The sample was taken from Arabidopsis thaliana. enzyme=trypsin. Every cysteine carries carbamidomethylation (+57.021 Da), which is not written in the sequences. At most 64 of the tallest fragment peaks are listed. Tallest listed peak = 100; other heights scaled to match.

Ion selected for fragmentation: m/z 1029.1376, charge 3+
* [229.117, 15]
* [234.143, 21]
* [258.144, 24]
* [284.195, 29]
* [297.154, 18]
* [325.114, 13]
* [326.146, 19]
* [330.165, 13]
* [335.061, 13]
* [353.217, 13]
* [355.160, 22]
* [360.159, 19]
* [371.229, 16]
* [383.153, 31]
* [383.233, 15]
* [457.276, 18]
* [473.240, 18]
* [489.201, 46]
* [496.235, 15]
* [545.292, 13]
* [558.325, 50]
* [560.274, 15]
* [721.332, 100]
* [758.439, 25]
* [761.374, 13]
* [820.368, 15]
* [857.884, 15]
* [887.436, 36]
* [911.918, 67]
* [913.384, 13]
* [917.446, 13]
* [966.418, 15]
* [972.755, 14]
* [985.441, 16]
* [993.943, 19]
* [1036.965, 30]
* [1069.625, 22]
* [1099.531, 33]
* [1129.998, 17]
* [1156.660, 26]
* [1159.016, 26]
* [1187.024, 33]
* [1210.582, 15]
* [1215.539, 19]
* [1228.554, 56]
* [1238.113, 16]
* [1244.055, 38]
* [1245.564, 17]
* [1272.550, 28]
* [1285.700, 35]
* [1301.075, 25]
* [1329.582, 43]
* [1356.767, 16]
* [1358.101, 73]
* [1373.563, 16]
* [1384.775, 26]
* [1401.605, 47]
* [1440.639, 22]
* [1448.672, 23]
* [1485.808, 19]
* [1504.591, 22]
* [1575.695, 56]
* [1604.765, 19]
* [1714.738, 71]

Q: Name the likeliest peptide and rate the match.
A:
1. LGLSGGGGGGGGGESYPERPDEPDCIYYLR [99%]

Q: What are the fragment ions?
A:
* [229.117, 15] [?]
* [234.143, 21] [?]
* [258.144, 24] [int GLS]
* [284.195, 29] [b3]
* [297.154, 18] [?]
* [325.114, 13] [?]
* [326.146, 19] [?]
* [330.165, 13] [?]
* [335.061, 13] [?]
* [353.217, 13] [b4-H2O]
* [355.160, 22] [?]
* [360.159, 19] [?]
* [371.229, 16] [b4]
* [383.153, 31] [?]
* [383.233, 15] [?]
* [457.276, 18] [?]
* [473.240, 18] [?]
* [489.201, 46] [?]
* [496.235, 15] [?]
* [545.292, 13] [?]
* [558.325, 50] [?]
* [560.274, 15] [?]
* [721.332, 100] [?]
* [758.439, 25] [?]
* [761.374, 13] [?]
* [820.368, 15] [?]
* [857.884, 15] [?]
* [887.436, 36] [y6]
* [911.918, 67] [y14++]
* [913.384, 13] [?]
* [917.446, 13] [?]
* [966.418, 15] [?]
* [972.755, 14] [?]
* [985.441, 16] [y7-NH3]
* [993.943, 19] [b22++]
* [1036.965, 30] [y16++]
* [1069.625, 22] [?]
* [1099.531, 33] [y8]
* [1129.998, 17] [y18++]
* [1156.660, 26] [?]
* [1159.016, 26] [?]
* [1187.024, 33] [y20++]
* [1210.582, 15] [?]
* [1215.539, 19] [y21++]
* [1228.554, 56] [y9]
* [1238.113, 16] [?]
* [1244.055, 38] [y22++]
* [1245.564, 17] [b16-H2O]
* [1272.550, 28] [y23++]
* [1285.700, 35] [?]
* [1301.075, 25] [y24++]
* [1329.582, 43] [y25++]
* [1356.767, 16] [?]
* [1358.101, 73] [y26++]
* [1373.563, 16] [?]
* [1384.775, 26] [?]
* [1401.605, 47] [y27++]
* [1440.639, 22] [y11]
* [1448.672, 23] [?]
* [1485.808, 19] [?]
* [1504.591, 22] [?]
* [1575.695, 56] [?]
* [1604.765, 19] [?]
* [1714.738, 71] [?]